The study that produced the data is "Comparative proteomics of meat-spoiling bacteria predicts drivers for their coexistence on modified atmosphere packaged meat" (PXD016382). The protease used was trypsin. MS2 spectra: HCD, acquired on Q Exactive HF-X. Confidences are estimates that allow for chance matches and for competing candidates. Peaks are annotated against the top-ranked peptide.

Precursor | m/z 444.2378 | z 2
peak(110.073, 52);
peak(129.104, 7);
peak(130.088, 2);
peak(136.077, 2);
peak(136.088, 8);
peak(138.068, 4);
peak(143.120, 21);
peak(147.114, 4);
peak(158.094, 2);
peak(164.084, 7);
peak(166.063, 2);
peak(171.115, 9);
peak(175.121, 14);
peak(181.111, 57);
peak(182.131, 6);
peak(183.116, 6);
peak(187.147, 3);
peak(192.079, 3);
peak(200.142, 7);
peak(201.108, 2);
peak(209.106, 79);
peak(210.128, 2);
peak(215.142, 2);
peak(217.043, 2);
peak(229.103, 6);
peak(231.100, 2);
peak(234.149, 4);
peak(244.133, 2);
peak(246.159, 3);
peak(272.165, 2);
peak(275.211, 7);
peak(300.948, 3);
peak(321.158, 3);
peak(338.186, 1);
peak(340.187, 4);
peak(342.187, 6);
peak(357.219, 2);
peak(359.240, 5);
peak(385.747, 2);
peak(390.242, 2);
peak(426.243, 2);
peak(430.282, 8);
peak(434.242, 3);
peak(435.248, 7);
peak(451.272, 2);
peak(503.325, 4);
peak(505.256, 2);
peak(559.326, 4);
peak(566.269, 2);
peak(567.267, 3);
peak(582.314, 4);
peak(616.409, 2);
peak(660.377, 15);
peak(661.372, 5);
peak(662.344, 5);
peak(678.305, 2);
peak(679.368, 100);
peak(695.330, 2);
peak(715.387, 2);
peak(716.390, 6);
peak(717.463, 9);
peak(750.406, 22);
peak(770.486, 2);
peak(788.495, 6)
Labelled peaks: y1 175.121; y2 338.186; y3 451.272; y4 582.314; y5 679.368; y5^2 340.187; y6 750.406; b2 209.106; y1-NH3 158.094; y2-NH3 321.158; y3-NH3 434.242; y5-NH3 662.344; a2 181.111; internal-PM-CO 201.108; internal-PM 229.103; internal-PML 342.187; internal-PMLY 505.256; imm. H 110.073; imm. Y 136.077
Potential peptides:
1. HAPMLYR (confidence 0.99)
Molecular formula: C40H62N12O9S
Error: +14.3 ppm
Explained intensity: 64%
Bonds covered: 6 of 6